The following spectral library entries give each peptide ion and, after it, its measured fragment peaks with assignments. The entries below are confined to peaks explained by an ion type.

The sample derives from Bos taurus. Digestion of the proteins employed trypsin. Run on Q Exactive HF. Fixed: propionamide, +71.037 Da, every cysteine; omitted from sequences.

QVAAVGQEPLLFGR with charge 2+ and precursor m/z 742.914
- 120.081[18] immonium F
- 129.102[40] internal VG-CO
- 143.118[8] internal VA-CO
- 157.097[31] internal VG
- 171.113[8] internal VA
- 175.119[21] y1
- 200.139[41] a2
- 210.124[15] b2-H2O
- 211.107[10] b2-NH3
- 228.133[28] b2
- 232.141[15] y2
- 242.149[9] internal VAA
- 281.160[13] b3-H2O
- 282.145[33] b3-NH3
- 299.171[26] b3
- 341.218[8] internal VAAV
- 352.197[25] b4-H2O
- 353.181[34] b4-NH3
- 370.207[22] b4
- 379.210[12] y3
- 685.398[77] y6-NH3
- 702.429[47] y6
- 733.903[38] precursor-H2O++
- 831.470[14] y7
- 959.529[10] y8
- 1016.553[100] y9
- 1257.692[46] y12
Assignment confidence: secure, 99%